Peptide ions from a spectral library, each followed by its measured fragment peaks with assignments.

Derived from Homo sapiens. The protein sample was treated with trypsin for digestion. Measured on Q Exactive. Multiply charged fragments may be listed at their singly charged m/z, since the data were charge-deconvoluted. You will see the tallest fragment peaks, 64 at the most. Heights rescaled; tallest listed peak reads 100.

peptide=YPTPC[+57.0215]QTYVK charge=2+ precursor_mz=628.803
[895.439, 100] y7
[136.077, 100] imm Y
[178.054, 50]
[203.021, 39]
[171.114, 35]
[586.335, 30]
[233.130, 29] a2
[129.104, 29] y1-H2O
[199.109, 28]
[261.125, 24] b2
[147.114, 23] y1
[130.087, 22] y1-NH3
[160.044, 20]
[230.795, 20]
[798.386, 19] y6
[120.082, 19]
[560.282, 18]
[386.152, 18] internal-PC[+57.0215]Q
[210.027, 16]
[996.483, 15] y8
[175.120, 14]
[487.201, 13] internal-TPC[+57.0215]Q
[187.145, 13]
[215.141, 12]
[944.483, 10]
[469.188, 10]
[130.066, 10]
[179.039, 9]
[650.264, 9] internal-PC[+57.0215]QTY
[638.357, 9] y5
[187.110, 9]
[177.103, 9]
[278.054, 8]
[173.130, 7]
[295.143, 7]
[246.158, 7]
[510.296, 6] y4
[211.011, 6]
[181.099, 6]
[621.333, 6] y5-NH3
[215.105, 6]
[622.276, 6]
[167.082, 6]
[155.082, 6]
[157.099, 6]
[246.182, 6] y2
[195.090, 6]
[746.816, 6]
[279.037, 5]
[409.247, 5] y3
[714.389, 5]
[563.299, 5]
[158.094, 5]
[230.817, 5]
[289.098, 5]
[362.173, 5] b3
[138.056, 5]
[203.104, 5]
[569.307, 5]
[212.103, 5]
[632.252, 4]
[143.083, 4]
[327.130, 4]
[129.066, 4]
Match confidence: near certain, 99%